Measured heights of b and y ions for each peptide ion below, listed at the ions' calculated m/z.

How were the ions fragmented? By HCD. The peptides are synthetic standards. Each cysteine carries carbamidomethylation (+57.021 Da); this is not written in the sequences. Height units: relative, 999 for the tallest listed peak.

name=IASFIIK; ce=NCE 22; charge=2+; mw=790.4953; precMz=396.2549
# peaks
• 147.11/51 (y1)
• 185.13/365 (b2)
• 260.20/65 (y2)
• 272.16/19 (b3)
• 304.19/3 (y5++)
• 339.71/3 (y6++)
• 373.28/25 (y3)
• 419.23/43 (b4)
• 520.35/40 (y4)
• 532.31/35 (b5)
• 607.38/993 (y5)
• 645.40/3 (b6)
• 678.42/999 (y6)
END

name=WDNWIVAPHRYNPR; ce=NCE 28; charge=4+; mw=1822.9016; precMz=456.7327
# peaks
• 175.12/34 (y1)
• 272.17/14 (y2)
• 281.48/7 (y6+++)
• 302.11/21 (b2)
• 313.84/65 (y7+++)
• 337.51/35 (y8+++)
• 416.16/68 (b3)
• 421.72/45 (y6++)
• 470.25/529 (y7++)
• 505.77/460 (y8++)
• 549.28/14 (y4)
• 555.30/999 (y9++)
• 602.24/66 (b4)
• 611.84/154 (y10++)
• 704.88/27 (y11++)
• 705.38/14 (y5)
• 715.32/42 (b5)
• 814.39/7 (b6)
• 819.42/7 (y13++)
END

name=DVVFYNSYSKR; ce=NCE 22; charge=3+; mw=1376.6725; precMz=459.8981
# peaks
• 175.12/19 (y1)
• 215.10/270 (b2)
• 314.17/53 (b3)
• 320.67/10 (y5++)
• 377.70/27 (y6++)
• 390.25/16 (y3)
• 532.76/485 (y8++)
• 553.31/18 (y4)
• 582.30/999 (y9++)
• 640.34/50 (y5)
• 754.38/51 (y6)
• 917.45/53 (y7)
END

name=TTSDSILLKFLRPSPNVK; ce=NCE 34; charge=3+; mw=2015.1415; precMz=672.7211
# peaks
• 147.11/229 (y1)
• 203.10/436 (b2)
• 246.18/85 (y2)
• 360.22/12 (y3)
• 399.24/13 (y7++)
• 405.16/42 (b4)
• 455.78/23 (y8++)
• 457.28/84 (y4)
• 492.19/20 (b5)
• 529.31/71 (y9++)
• 593.36/241 (y10++)
• 641.36/154 (y6)
• 649.90/299 (y11++)
• 706.44/539 (y12++)
• 762.98/163 (y13++)
• 780.44/29 (b14++)
• 797.46/100 (y7)
• 806.50/363 (y14++)
• 864.01/295 (y15++)
• 885.99/62 (b16++)
• 907.53/999 (y16++)
• 910.55/99 (y8)
• 958.05/128 (y17++)
• 1057.62/274 (y9)
• 1185.71/214 (y10)
• 1298.79/111 (y11)
• 1411.88/61 (y12)
END

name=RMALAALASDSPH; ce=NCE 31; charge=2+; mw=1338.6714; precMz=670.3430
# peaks
• 156.08/769 (y1)
• 253.13/999 (y2)
• 340.16/185 (y3)
• 364.22/56 (b7++)
• 399.74/114 (b8++)
• 443.25/56 (b9++)
• 455.19/71 (y4)
• 472.27/36 (b4)
• 542.22/101 (y5)
• 543.31/57 (b5)
• 544.28/51 (b11++)
• 592.81/35 (b12++)
• 613.26/75 (y6)
• 614.34/110 (b6)
• 726.34/50 (y7)
• 727.43/193 (b7)
• 798.47/214 (b8)
• 868.42/23 (y9)
• 885.50/83 (b9)
• 1000.52/596 (b10)
• 1087.56/727 (b11)
• 1183.58/27 (y12)
• 1184.61/72 (b12)
END

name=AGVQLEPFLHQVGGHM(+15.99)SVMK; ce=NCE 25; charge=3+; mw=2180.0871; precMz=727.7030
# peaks
• 129.07/6 (b2)
• 147.11/27 (y1)
• 228.13/193 (b3)
• 278.15/17 (y2)
• 356.19/161 (b4)
• 469.28/115 (b5)
• 545.26/13 (y10++)
• 598.32/96 (b6)
• 610.82/11 (b11++)
• 611.29/14 (y5)
• 613.79/49 (y11++)
• 660.36/12 (b12++)
• 670.33/36 (y12++)
• 743.87/18 (y13++)
• 792.39/999 (y14++)
• 805.37/11 (y7)
• 856.92/466 (y15++)
• 862.39/100 (y8)
• 913.46/806 (y16++)
• 955.52/18 (b9)
• 961.46/44 (y9)
• 977.49/319 (y17++)
• 1027.02/19 (y18++)
• 1055.53/16 (y19++)
• 1089.52/23 (y10)
• 1226.58/31 (y11)
END

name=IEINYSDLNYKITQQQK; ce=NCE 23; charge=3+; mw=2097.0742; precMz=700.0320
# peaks
• 147.11/8 (y1)
• 243.13/434 (b2)
• 356.22/50 (b3)
• 403.23/6 (y3)
• 470.26/27 (b4)
• 518.79/8 (y8++)
• 531.29/4 (y4)
• 575.81/13 (y9++)
• 632.34/55 (y5)
• 632.36/55 (y10++)
• 633.32/25 (b5)
• 689.87/45 (y11++)
• 733.39/263 (y12++)
• 733.88/145 (b12++)
• 745.42/27 (y6)
• 814.92/265 (y13++)
• 835.38/9 (b7)
• 871.94/567 (y14++)
• 873.52/13 (y7)
• 928.48/999 (y15++)
• 993.00/217 (y16++)
• 1036.58/7 (y8)
• 1150.62/8 (y9)
• 1465.76/5 (y12)
END

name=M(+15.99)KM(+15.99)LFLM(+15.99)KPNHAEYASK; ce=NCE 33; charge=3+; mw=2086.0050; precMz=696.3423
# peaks
• 147.11/868 (y1)
• 234.14/774 (y2)
• 276.14/822 (b2)
• 468.25/384 (y4)
• 508.74/333 (y9++)
• 646.31/222 (y11++)
• 668.33/276 (y6)
• 776.38/471 (y13++)
• 805.38/351 (y7)
• 906.44/247 (y15++)
• 1016.48/999 (y9)
END

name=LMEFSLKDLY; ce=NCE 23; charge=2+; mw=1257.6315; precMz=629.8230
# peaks
• 182.08/882 (y1)
• 245.13/752 (b2)
• 295.17/76 (y2)
• 369.71/5 (y6++)
• 374.17/417 (b3)
• 410.19/33 (y3)
• 482.74/118 (b8++)
• 507.76/88 (y8++)
• 521.24/107 (b4)
• 538.29/200 (y4)
• 539.29/195 (b9++)
• 573.28/114 (y9++)
• 608.27/62 (b5)
• 651.37/170 (y5)
• 721.36/65 (b6)
• 738.40/384 (y6)
• 849.45/42 (b7)
• 885.47/507 (y7)
• 964.48/299 (b8)
• 1014.51/999 (y8)
• 1077.56/690 (b9)
• 1145.55/123 (y9)
END

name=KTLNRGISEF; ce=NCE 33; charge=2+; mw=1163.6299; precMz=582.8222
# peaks
• 166.09/992 (y1)
• 230.15/59 (b2)
• 382.16/39 (y3)
• 392.25/44 (b7++)
• 435.76/76 (b8++)
• 500.28/373 (b9++)
• 613.38/42 (b5)
• 708.37/73 (y6)
• 783.48/149 (b7)
• 822.41/225 (y7)
• 870.52/61 (b8)
• 935.49/717 (y8)
• 1036.54/999 (y9)
END

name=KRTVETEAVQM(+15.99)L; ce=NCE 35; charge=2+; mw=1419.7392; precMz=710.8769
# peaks
• 132.10/109 (y1)
• 279.14/999 (y2)
• 285.20/73 (b2)
• 358.21/47 (b6++)
• 386.25/22 (b3)
• 407.20/163 (y3)
• 422.73/142 (b7++)
• 458.25/564 (b8++)
• 485.32/87 (b4)
• 507.78/324 (b9++)
• 571.81/266 (b10++)
• 614.36/286 (b5)
• 715.41/63 (b6)
• 807.39/53 (y7)
• 844.45/481 (b7)
• 915.49/929 (b8)
• 1014.56/975 (b9)
• 1142.62/467 (b10)
END

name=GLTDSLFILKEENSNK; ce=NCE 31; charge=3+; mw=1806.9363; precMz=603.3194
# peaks
• 147.11/324 (y1)
• 171.11/431 (b2)
• 261.16/178 (y2)
• 272.16/91 (b3)
• 348.19/79 (y3)
• 424.71/54 (y7++)
• 462.23/42 (y4)
• 481.25/87 (y8++)
• 537.79/50 (y9++)
• 591.27/84 (y5)
• 611.33/170 (y10++)
• 667.87/99 (y11++)
• 711.39/387 (y12++)
• 768.90/305 (y13++)
• 774.40/42 (b14++)
• 819.42/999 (y14++)
• 831.42/60 (b15++)
• 848.41/157 (y7)
• 961.49/186 (y8)
• 1074.58/98 (y9)
• 1221.65/82 (y10)
END

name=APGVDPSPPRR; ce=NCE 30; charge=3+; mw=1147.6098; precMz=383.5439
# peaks
• 169.10/46 (b2)
• 175.12/78 (y1)
• 226.12/25 (b3)
• 263.17/77 (y4++)
• 355.21/999 (y6++)
• 412.72/49 (y7++)
• 440.21/26 (b5)
• 462.26/50 (y8++)
• 490.77/435 (y9++)
• 525.33/30 (y4)
• 539.29/100 (y10++)
• 612.36/12 (y5)
• 709.41/25 (y6)
END